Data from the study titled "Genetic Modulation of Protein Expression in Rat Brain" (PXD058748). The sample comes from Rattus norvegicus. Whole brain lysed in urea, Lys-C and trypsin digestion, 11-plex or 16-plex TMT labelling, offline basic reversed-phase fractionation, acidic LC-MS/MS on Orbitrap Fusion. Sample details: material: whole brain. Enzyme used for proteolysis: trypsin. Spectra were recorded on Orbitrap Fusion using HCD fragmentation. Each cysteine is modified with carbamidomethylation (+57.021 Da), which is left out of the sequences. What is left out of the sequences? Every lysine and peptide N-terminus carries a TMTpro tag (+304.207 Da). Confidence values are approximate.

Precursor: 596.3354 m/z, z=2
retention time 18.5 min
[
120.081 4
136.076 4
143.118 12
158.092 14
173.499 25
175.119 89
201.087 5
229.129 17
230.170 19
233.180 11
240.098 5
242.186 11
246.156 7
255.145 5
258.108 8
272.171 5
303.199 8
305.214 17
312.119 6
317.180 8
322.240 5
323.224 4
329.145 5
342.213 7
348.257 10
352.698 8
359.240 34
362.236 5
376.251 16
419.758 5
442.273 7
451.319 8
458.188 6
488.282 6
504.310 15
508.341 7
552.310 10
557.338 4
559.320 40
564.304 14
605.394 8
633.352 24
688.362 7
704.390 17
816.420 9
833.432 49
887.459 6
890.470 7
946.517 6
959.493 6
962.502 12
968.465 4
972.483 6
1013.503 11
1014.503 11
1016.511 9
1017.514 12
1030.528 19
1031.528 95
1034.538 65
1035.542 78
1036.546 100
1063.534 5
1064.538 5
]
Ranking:
* AQEAELAR [99%]
Modified residues: only the fixed ones
Error: -1.5 ppm
Matched intensity: 37%
Order not fixed by the main ion series: none
Peak annotations:
[
120.081 4 none
136.076 4 none
143.118 12 none
158.092 14 y1-NH3
173.499 25 none
175.119 89 y1
201.087 5 none
229.129 17 y2-NH3
230.170 19 none
233.180 11 none
240.098 5 none
242.186 11 none
246.156 7 y2
255.145 5 none
258.108 8 none
272.171 5 none
303.199 8 none
305.214 17 cleaved tag
312.119 6 none
317.180 8 none
322.240 5 none
323.224 4 none
329.145 5 int. QEA
342.213 7 y3-NH3
348.257 10 a1
352.698 8 none
359.240 34 y3
362.236 5 none
376.251 16 b1
419.758 5 none
442.273 7 none
451.319 8 none
458.188 6 int. QEAE
488.282 6 y4
504.310 15 b2
508.341 7 none
552.310 10 none
557.338 4 none
559.320 40 y5
564.304 14 none
605.394 8 none
633.352 24 b3
688.362 7 y6
704.390 17 b4
816.420 9 y7
833.432 49 b5
887.459 6 none
890.470 7 none
946.517 6 b6
959.493 6 none
962.502 12 none
968.465 4 none
972.483 6 none
1013.503 11 none
1014.503 11 none
1016.511 9 none
1017.514 12 none
1030.528 19 none
1031.528 95 none
1034.538 65 none
1035.542 78 none
1036.546 100 none
1063.534 5 none
1064.538 5 none
]